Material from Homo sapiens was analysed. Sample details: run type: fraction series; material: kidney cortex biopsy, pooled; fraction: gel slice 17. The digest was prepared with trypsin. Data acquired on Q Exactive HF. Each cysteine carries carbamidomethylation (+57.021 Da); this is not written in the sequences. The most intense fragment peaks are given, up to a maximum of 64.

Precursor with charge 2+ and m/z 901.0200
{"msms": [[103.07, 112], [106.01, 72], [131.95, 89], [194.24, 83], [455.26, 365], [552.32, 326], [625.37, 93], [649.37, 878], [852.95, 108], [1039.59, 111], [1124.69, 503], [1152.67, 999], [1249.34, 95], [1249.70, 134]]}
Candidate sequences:
  VRPASTGGLSLLPPPPGGK 0.60
  none of these 0.40
Peak labels: {"1152.67": "b12", "649.37": "y7", "455.26": "y5", "552.32": "y6", "1039.59": "b11", "625.37": "b13²⁺"}